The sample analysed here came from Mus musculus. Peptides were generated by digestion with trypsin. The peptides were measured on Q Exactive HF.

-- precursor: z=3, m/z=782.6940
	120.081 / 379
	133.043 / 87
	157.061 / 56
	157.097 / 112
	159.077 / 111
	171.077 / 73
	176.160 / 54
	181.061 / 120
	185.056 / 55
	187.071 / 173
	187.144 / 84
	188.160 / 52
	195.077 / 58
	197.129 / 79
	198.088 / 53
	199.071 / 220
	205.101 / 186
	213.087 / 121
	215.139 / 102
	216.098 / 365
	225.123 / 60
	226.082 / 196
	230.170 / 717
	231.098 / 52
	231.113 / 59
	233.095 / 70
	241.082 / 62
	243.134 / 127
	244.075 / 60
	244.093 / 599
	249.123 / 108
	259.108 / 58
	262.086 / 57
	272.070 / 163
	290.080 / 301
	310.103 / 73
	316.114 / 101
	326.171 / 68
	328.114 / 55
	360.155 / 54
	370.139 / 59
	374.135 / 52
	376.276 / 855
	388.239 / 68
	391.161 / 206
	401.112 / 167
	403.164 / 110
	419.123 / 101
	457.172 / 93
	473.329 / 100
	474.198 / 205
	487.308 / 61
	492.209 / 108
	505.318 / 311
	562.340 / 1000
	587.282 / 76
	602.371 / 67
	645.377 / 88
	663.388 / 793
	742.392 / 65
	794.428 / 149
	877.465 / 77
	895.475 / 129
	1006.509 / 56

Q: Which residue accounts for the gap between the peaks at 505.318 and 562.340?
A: The observed gap, 57.022, agrees with the residue mass of glycine (G), 57.021.

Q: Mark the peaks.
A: {"y1": 376.28, "y2": 505.32, "y3": 562.34, "y4": 663.39, "y5": 794.43, "y6": 895.48, "b2": 244.09, "b3": 391.16, "b4": 492.21, "y2-H2O": 487.31, "y4-H2O": 645.38, "y6-H2O": 877.47, "y7-H2O": 1006.51, "b2-H2O": 226.08, "b3-NH3": 374.14, "b4-H2O": 474.20, "b5-H2O": 587.28, "a2": 216.10, "int. TG": 159.08, "int. GE": 187.07, "int. TL-CO": 187.14, "int. TL-H2O": 197.13, "int. TM-CO": 205.10, "int. ET-H2O": 213.09, "int. TL": 215.14, "int. EL-H2O": 225.12, "int. ET": 231.10, "int. FT-H2O": 231.11, "int. TM": 233.10, "int. EL": 243.13, "int. FT": 249.12, "int. EC[Carbamidomethyl]-CO": 262.09, "int. EC[Carbamidomethyl]-H2O": 272.07, "int. EC[Carbamidomethyl]": 290.08, "int. GEE": 316.11, "int. EEC[Carbamidomethyl]-H2O": 401.11, "int. C[Carbamidomethyl]EL": 403.16, "int. EEC[Carbamidomethyl]": 419.12, "Imm-F": 120.08, "Imm-C(cam)": 133.04, "whole tag": 230.17}

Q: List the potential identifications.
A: NEFTLGEEC[Carbamidomethyl]ELETMTGEK[TMT6plex]
Match probability: 99%

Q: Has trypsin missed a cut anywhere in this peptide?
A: No missed cleavages.

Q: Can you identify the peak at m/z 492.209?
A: The ion at m/z 492.209 is b4, corresponding to the first 4 residues (NEFT), charge 1+.

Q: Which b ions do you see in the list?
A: b2, b3 and b4.